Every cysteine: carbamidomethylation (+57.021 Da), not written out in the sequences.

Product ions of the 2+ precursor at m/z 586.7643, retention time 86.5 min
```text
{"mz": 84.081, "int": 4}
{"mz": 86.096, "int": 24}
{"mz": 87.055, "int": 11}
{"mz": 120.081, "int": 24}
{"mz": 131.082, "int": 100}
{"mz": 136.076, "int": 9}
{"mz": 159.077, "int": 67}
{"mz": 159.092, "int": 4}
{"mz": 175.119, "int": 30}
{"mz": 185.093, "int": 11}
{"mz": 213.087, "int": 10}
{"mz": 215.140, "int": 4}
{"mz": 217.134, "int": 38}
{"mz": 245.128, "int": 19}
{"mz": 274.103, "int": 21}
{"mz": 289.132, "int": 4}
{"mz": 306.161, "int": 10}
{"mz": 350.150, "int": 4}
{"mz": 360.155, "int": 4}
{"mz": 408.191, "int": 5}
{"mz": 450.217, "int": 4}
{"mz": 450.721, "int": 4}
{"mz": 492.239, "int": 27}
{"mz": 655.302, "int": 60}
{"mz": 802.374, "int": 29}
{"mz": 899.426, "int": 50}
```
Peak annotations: 175.119 is y1 | 306.161 is y2 | 492.239 is y3 | 655.302 is y4 | 802.374 is y5 | 899.426 is y6 | 450.217 is y6^2+ | 159.077 is b2 | 274.103 is b3 | 289.132 is y2-NH3 | 131.082 is a2 | 185.093 is internal DP-CO | 213.087 is internal DP | 217.134 is internal PF-CO | 245.128 is internal PF | 350.150 is internal YW | 360.155 is internal DPF | 408.191 is internal PFY | 120.081 is immonium F | 136.076 is immonium Y | 159.092 is immonium W | 450.721 is y6^2+ iso1
Best candidate: SADPFYWMR 0.99
Modifications: none | Calculated mass: 1171.5121 Da | Matched intensity: 92% | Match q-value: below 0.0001 | Source protein: Protein transport protein Sec61 alpha subunit isoform 1, putative (BN1205_017200, B9PHN7) | Position in protein: 60-68 | Observed mass: 1171.514 Da | Order not shown by the fragments: S1-A2

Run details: Sample species: Toxoplasma gondii RH. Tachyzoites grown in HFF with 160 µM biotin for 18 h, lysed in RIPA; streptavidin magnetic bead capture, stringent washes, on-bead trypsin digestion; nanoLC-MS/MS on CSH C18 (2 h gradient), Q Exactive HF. The sample: strain: RH; material: tachyzoites (purified from human foreskin fibroblasts); treatment: biotin 160 µM; time: 18 h; medium: D10 medium on human foreskin fibroblasts; extract: streptavidin pull-down of biotinylated proteins, on-bead trypsin digest. Cleavage enzyme: trypsin.